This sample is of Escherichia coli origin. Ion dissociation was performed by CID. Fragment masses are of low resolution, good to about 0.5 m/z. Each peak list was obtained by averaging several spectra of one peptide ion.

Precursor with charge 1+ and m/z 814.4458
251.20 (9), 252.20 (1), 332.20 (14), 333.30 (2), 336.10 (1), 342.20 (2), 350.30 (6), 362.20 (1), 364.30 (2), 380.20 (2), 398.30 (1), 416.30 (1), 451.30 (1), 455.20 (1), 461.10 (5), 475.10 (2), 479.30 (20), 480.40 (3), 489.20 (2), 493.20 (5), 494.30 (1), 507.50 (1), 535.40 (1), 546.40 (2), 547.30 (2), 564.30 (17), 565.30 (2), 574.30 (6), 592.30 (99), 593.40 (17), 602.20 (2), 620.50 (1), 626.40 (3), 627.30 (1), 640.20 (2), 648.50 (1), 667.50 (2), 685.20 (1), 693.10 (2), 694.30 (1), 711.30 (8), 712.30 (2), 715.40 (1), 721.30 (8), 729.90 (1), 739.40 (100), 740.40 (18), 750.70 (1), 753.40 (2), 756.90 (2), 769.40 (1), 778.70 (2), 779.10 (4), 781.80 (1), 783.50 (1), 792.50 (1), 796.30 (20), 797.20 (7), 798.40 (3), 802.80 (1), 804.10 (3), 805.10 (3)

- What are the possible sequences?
    HLVEIFG: 98%

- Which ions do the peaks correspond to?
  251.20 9 b(2)
252.20 1 none
332.20 14 none
333.30 2 none
336.10 1 none
342.20 2 none
350.30 6 none
362.20 1 none
364.30 2 none
380.20 2 none
398.30 1 none
416.30 1 none
451.30 1 none
455.20 1 none
461.10 5 none
475.10 2 none
479.30 20 b(4)
480.40 3 b(4) 13C
489.20 2 none
493.20 5 none
494.30 1 none
507.50 1 none
535.40 1 none
546.40 2 none
547.30 2 none
564.30 17 y(5)
565.30 2 y(5) 13C
574.30 6 none
592.30 99 b(5)
593.40 17 b(5) 13C
602.20 2 none
620.50 1 none
626.40 3 none
627.30 1 none
640.20 2 none
648.50 1 none
667.50 2 none
685.20 1 none
693.10 2 none
694.30 1 none
711.30 8 none
712.30 2 none
715.40 1 none
721.30 8 none
729.90 1 none
739.40 100 b(6)
740.40 18 b(6) 13C
750.70 1 none
753.40 2 none
756.90 2 none
769.40 1 none
778.70 2 none
779.10 4 none
781.80 1 none
783.50 1 none
792.50 1 none
796.30 20 none
797.20 7 none
798.40 3 none
802.80 1 none
804.10 3 none
805.10 3 none

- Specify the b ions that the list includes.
  b2, b4, b5 and b6.